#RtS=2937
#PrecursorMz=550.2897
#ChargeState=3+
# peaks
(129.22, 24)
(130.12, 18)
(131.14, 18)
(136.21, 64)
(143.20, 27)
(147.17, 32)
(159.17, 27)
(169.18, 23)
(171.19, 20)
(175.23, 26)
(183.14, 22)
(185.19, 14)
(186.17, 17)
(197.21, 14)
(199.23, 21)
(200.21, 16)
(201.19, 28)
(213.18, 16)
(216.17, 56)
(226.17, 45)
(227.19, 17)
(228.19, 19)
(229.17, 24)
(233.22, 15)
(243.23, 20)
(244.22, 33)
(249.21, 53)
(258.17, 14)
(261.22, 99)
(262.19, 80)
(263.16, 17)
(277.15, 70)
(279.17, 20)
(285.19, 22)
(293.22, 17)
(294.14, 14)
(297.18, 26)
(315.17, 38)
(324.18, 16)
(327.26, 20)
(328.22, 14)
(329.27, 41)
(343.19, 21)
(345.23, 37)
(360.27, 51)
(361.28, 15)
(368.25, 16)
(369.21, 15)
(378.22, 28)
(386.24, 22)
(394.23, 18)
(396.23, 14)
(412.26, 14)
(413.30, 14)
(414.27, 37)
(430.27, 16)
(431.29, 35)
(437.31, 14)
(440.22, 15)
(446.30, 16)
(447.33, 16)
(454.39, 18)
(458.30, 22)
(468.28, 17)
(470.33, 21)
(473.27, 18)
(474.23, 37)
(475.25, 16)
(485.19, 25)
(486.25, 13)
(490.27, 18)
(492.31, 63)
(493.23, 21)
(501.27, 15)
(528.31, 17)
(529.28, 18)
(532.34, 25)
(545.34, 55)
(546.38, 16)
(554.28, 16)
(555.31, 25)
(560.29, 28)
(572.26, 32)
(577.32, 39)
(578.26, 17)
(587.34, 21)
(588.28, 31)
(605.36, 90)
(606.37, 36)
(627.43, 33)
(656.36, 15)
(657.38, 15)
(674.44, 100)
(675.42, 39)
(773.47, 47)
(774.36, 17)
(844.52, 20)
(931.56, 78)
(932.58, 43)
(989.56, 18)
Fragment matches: 147.17: y1; 216.17: y4++; 243.23: y2-H2O; 249.21: a2; 261.22: y2; 277.15: b2; 360.27: y3; 361.28: y3 13C; 378.22: b3; 413.30: y4-H2O; 431.29: y4; 474.23: b4-H2O; 492.31: b4; 493.23: b4 13C; 528.31: y5-NH3; 545.34: y5; 546.38: y5 13C; 587.34: b5-H2O; 588.28: b5-NH3; 605.36: b5; 606.37: b5 13C; 656.36: y6-H2O; 674.44: y6; 675.42: y6 13C; 773.47: y7; 774.36: y7 13C; 844.52: y8; 931.56: y9; 932.58: y9 13C
Peptide: FETNIISAVENAVNK (0.99)
Elemental formula: C72H117N19O25
Residues the ladder does not order: F1-E2

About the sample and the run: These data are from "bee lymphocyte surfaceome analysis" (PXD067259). Material from Apis mellifera was analysed. Experimental condition: material: hemocytes; extract: cell-surface tryptic shaving peptides. The peptides come from proteins digested with trypsin. Fragment spectra were generated by HCD and measured on Orbitrap Exploris 240. MS2 resolution: low (0.5 m/z tolerance).